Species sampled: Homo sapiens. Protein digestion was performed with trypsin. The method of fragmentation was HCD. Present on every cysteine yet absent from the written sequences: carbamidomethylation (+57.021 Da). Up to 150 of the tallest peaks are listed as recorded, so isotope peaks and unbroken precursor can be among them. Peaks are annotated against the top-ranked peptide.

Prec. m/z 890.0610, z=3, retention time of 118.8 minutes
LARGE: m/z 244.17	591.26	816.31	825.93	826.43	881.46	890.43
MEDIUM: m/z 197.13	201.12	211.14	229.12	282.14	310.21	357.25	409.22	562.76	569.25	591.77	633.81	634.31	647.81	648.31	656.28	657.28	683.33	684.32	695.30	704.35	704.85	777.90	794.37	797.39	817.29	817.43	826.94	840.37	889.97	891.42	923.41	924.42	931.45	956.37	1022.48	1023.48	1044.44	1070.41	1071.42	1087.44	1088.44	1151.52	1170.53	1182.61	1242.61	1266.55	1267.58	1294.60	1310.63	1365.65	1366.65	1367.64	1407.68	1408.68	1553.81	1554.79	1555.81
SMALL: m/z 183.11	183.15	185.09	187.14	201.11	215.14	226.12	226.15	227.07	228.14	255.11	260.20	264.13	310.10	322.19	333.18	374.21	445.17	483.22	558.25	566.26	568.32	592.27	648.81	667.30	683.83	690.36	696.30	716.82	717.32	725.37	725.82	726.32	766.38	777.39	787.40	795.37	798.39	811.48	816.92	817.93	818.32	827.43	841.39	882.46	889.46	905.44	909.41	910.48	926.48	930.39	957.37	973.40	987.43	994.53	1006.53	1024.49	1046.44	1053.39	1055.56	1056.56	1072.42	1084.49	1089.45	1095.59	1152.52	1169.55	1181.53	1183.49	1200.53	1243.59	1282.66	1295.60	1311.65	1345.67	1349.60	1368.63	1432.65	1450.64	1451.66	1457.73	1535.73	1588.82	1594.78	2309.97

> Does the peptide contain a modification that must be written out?
Yes. Modification(s): citrullination on R16.

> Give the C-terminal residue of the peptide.
Arginine [R].

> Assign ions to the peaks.
322.19 is y2 +FR, 409.22 is y3 +S, 569.25 is y4 +C, 656.28 is y5 +S, 816.31 is y6 +C, 973.40 is y7 +R(+0.98), 1087.44 is y8 +N, 1200.53 is y9 +L, 987.43 is y16++, 229.12 is b2 +DL, 558.25 is b5 +EAE, 695.30 is b6 +H, 794.37 is b7 +V, 923.41 is b8 +E, 1022.48 is b9 +V, 1151.52 is b10 +E, 1266.55 is b11 +D, 956.37 is y7-NH3, 1070.41 is y8-NH3, 1183.49 is y9-NH3, 1450.64 is b13-H2O, 725.82 is b13-H2O++, 201.12 is a2, 667.30 is a6, 766.38 is a7, 657.28 is y5 13C, 696.30 is b6 13C, 726.32 is b13-H2O++ 13C, 795.37 is b7 13C, 924.42 is b8 13C, 957.37 is y7-NH3 13C, 1023.48 is b9 13C, 1024.49 is b9 13C2, 1071.42 is y8-NH3 13C, 1072.42 is y8-NH3 13C2, 1088.44 is y8 13C, 1089.45 is y8 13C2, 1152.52 is b10 13C, 1451.66 is b13-H2O 13C

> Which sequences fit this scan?
DLEAEHVEVEDTTLNR(+0.98)CSCSFR (confidence 99%)

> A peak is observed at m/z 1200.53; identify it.
At m/z 1200.53: y9, corresponding to the last 9 residues (LNRCSCSFR), charge 1+.

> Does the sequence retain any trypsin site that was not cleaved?
It has none.

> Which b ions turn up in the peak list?
b2, b5, b6, b7, b8, b9, b10 and b11.

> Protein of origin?
BolA-like protein 2 (BOLA2, Q9H3K6), residues 15 to 36.